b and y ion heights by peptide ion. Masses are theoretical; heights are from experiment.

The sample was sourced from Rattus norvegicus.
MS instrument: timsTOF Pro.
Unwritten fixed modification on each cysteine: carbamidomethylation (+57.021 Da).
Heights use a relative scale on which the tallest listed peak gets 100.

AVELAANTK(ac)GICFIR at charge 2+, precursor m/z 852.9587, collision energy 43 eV
288.2030(37) y2
300.1554(40) b3
413.2395(100) b4
435.2714(26) y3
484.2766(41) b5
555.3137(38) b6
595.3021(41) y4
669.3566(28) b7
708.3862(25) y5
765.4076(69) y6
770.4043(23) b8
935.5131(26) y7
940.5098(23) b9
997.5313(26) b10
1036.5608(24) y8
1110.6154(10) b11
1150.6038(38) y9
1221.6409(25) y10
1270.6460(13) b12
1292.6780(18) y11
1405.7621(25) y12
1534.8046(23) y13

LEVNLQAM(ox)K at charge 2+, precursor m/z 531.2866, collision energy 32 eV
243.1339(68) b2
365.1853(46) y3
493.2439(83) y4
606.3279(92) y5
720.3709(89) y6
819.4393(100) y7
948.4819(12) y8

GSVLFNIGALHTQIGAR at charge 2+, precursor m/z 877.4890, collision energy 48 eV
357.2133(46) b4
544.3202(42) y5
618.3246(51) b6
645.3679(34) y6
731.4086(66) b7
782.4268(38) y7
895.5108(19) y8
966.5479(41) y9
972.5513(43) b10
1023.5694(100) y10
1109.6102(44) b11
1136.6534(36) y11
1397.7648(46) y13

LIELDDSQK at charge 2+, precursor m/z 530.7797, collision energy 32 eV
356.2180(41) b3
477.2303(42) y4
592.2573(58) y5
705.3414(57) y6
786.3880(49) b7
834.3840(100) y7
947.4680(39) y8

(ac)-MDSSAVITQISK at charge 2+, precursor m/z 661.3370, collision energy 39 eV
289.0853(59) b2
376.1173(53) b3
475.2875(47) y4
534.1865(32) b5
576.3351(59) y5
633.2549(7) b6
689.4192(80) y6
788.4876(100) y7
859.5247(66) y8
946.5568(76) y9
1033.5887(28) y10
1148.6157(18) y11

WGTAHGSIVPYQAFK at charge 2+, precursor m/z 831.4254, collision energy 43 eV
553.2518(100) b5
610.2732(45) b6
697.3052(57) b7
753.3930(40) y6
810.3893(44) b8
852.4614(54) y7
909.4577(30) b9
1109.5990(31) y10
1169.5739(29) b11
1297.6324(40) b12

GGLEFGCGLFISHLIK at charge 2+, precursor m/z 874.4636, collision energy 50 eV
228.1343(25) b3
260.1969(16) y2
357.1768(36) b4
373.2809(20) y3
504.2453(28) b5
510.3398(32) y4
561.2667(24) b6
597.3719(100) y5
710.4559(47) y6
721.2974(29) b7
778.3188(23) b8
857.5244(39) y7
891.4029(20) b9
970.6084(31) y8
1027.6299(32) y9
1038.4713(15) b10
1151.5554(19) b11
1187.6605(21) y10
1238.5874(16) b12
1244.6820(67) y11
1375.6464(4) b13
1391.7504(19) y12
1488.7303(3) b14
1520.7930(7) y13
1601.8145(20) b15

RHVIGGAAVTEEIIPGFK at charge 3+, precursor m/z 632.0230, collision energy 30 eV
282.1743(77) b5 2+
346.2036(67) b7 2+
351.2027(71) y3
381.7221(60) b8 2+
393.2357(32) b3
431.2563(54) b9 2+
448.2554(44) y4
481.7802(94) b10 2+
546.3015(68) b11 2+
561.3395(32) y5
563.3412(21) b5
566.8160(52) y10 2+
610.8228(66) b12 2+
620.3627(31) b6
667.3647(100) b13 2+
674.4236(31) y6
691.3998(41) b7
723.9068(35) b14 2+
762.4370(68) b8
803.4662(58) y7
861.5054(47) b9
932.5088(43) y8
962.5530(32) b10
1033.5564(40) y9
1091.5956(29) b11
1132.6249(25) y10
1220.6382(23) b12
1274.6991(8) y12
1333.7223(26) b13

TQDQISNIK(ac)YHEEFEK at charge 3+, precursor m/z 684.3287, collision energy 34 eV
230.1135(100) b2
276.1554(19) y2
345.1405(46) b3
409.6876(52) y6 2+
473.1991(58) b4
491.2193(47) y7 2+
552.2664(45) y4
576.2720(43) y8 2+
586.2831(34) b5
632.8140(64) y9 2+
673.3151(38) b6
681.3090(27) y5
685.8386(11) b11 2+
689.8355(54) y10 2+
733.3515(99) y11 2+
787.3581(28) b7
789.8936(50) y12 2+
818.3679(27) y6
853.9229(34) y13 2+
900.4421(10) b8
911.4363(58) y14 2+
975.4656(36) y15 2+
981.4312(22) y7
1151.5367(21) y8
1264.6208(14) y9
1465.6958(27) y11

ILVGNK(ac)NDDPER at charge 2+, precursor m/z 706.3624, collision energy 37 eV
227.1754(70) b2
304.1616(42) y2
326.2438(24) b3
401.2143(100) y3
516.2413(42) y4
631.2682(40) y5
667.4138(29) b6
745.3111(69) y6
781.4567(35) b7
896.4836(46) b8
915.4166(29) y7
1011.5106(24) b9
1029.4596(55) y8
1086.4811(67) y9
1185.5494(29) y10

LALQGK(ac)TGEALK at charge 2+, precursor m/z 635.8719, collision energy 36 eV
260.1969(17) y2
331.2340(27) y3
426.2711(25) b4
460.2766(19) y4
483.2926(34) b5
517.2980(26) y5
618.3457(36) y6
653.3981(26) b6
754.4457(15) b7
788.4512(17) y7
811.4672(16) b8
845.4727(100) y8
940.5098(17) b9
973.5313(35) y9
1011.5469(13) b10
1086.6154(39) y10
1157.6525(13) y11

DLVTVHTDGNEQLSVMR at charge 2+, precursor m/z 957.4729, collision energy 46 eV
306.1594(76) y2
405.2278(82) y3
665.3617(49) b6
733.4025(74) y6
862.4451(61) y7
881.4363(45) b8
1033.5095(100) y9
1052.5007(28) b10
1148.5365(47) y10
1249.5841(24) y11
1386.6431(93) y12